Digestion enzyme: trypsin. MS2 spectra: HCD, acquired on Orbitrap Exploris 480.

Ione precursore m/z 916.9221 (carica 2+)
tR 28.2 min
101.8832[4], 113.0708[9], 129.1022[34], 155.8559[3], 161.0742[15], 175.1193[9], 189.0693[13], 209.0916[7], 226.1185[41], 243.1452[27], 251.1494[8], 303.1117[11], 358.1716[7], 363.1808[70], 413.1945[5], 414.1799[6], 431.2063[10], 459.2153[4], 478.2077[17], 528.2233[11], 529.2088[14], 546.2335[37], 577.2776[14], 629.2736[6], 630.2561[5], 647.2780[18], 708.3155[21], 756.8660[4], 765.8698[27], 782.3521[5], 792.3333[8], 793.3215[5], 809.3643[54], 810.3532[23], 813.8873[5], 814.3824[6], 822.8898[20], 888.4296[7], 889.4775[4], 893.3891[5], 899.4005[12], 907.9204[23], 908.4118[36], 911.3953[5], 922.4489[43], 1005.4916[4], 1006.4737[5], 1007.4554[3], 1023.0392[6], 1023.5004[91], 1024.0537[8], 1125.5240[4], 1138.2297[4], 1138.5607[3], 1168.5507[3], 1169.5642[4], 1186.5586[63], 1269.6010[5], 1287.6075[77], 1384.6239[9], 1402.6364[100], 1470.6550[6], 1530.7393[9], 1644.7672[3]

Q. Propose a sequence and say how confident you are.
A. GMNKDTYTLTMVDGMR
How sure: 0.99
Other contenders: none

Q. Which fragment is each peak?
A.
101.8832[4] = unassigned, 113.0708[9] = unassigned, 129.1022[34] = unassigned, 155.8559[3] = unassigned, 161.0742[15] = a2, 175.1193[9] = y1, 189.0693[13] = b2, 209.0916[7] = unassigned, 226.1185[41] = unassigned, 243.1452[27] = internal-NK, 251.1494[8] = unassigned, 303.1117[11] = b3, 358.1716[7] = internal-NKD, 363.1808[70] = y3, 413.1945[5] = b4-H2O, 414.1799[6] = b4-NH3, 431.2063[10] = b4, 459.2153[4] = unassigned, 478.2077[17] = y4, 528.2233[11] = b5-H2O, 529.2088[14] = b5-NH3, 546.2335[37] = b5, 577.2776[14] = y5, 629.2736[6] = b6-H2O, 630.2561[5] = b6-NH3, 647.2780[18] = b6, 708.3155[21] = y6, 756.8660[4] = y13-H2O++, 765.8698[27] = y13++, 782.3521[5] = a7, 792.3333[8] = b7-H2O, 793.3215[5] = b7-NH3, 809.3643[54] = y7, 810.3532[23] = b7, 813.8873[5] = y14-H2O++, 814.3824[6] = y14-NH3++, 822.8898[20] = y14++, 888.4296[7] = unassigned, 889.4775[4] = unassigned, 893.3891[5] = b8-H2O, 899.4005[12] = unassigned, 907.9204[23] = prec-H2O++, 908.4118[36] = prec-NH3++, 911.3953[5] = b8, 922.4489[43] = y8, 1005.4916[4] = y9-H2O, 1006.4737[5] = b9-H2O, 1007.4554[3] = b9-NH3, 1023.0392[6] = unassigned, 1023.5004[91] = y9, 1024.0537[8] = unassigned, 1125.5240[4] = b10, 1138.2297[4] = unassigned, 1138.5607[3] = unassigned, 1168.5507[3] = y10-H2O, 1169.5642[4] = y10-H2O 13C, 1186.5586[63] = y10, 1269.6010[5] = y11-H2O, 1287.6075[77] = y11, 1384.6239[9] = y12-H2O, 1402.6364[100] = y12, 1470.6550[6] = b13, 1530.7393[9] = y13, 1644.7672[3] = y14

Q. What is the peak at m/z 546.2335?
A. The signal at m/z 546.2335 corresponds to b5, namely the first 5 residues (GMNKD), charge 1+.

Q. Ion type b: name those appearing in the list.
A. b2, b3, b4, b5, b6, b7, b8, b10 and b13.

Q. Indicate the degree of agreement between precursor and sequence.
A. m/z calculated: 916.9206. Resulting error: +1.6 ppm.